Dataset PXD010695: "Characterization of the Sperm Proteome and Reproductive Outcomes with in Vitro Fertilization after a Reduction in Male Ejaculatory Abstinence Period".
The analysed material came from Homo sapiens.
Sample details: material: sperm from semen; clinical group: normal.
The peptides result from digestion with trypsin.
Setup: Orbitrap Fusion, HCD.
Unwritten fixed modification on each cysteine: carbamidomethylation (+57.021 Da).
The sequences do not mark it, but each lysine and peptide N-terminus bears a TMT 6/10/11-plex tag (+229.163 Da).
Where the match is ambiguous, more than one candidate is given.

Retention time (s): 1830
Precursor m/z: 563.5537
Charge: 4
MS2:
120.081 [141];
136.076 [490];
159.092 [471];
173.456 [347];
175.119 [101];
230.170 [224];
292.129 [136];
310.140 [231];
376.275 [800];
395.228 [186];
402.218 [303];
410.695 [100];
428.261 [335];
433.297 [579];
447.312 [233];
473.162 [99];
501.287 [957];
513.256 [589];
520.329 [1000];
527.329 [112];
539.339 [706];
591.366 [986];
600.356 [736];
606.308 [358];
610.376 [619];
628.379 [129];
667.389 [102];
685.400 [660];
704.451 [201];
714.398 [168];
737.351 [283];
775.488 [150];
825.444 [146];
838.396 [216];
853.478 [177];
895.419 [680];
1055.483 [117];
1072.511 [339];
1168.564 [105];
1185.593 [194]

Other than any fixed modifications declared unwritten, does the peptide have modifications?
No, there is none to report.

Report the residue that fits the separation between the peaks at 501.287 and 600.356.
The distance between the peaks is 99.069, which fits the residue mass of valine (V), 99.068.

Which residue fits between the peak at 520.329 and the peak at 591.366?
The gap equals 71.037 and corresponds to alanine (A), which has a residue mass of 71.037.

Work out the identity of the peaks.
{"y1 +K": 376.275, "y2 +G": 433.297, "y3 +S": 520.329, "y4 +A": 591.366, "y5 +L": 704.451, "y6 +A": 775.488, "b2 +GD": 402.218, "b3 +V": 501.287, "b4 +V": 600.356, "b5 +N": 714.398, "b8 +QDD": 1072.511, "b9 +L": 1185.593, "b8-NH3": 1055.483, "b9-NH3": 1168.564, "internal-YQ": 292.129, "internal-NQDD": 473.162, "imm Y": 136.076, "cleaved tag": 230.170}

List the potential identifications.
GDVVNQDDLYQALASGK (prob. 0.99)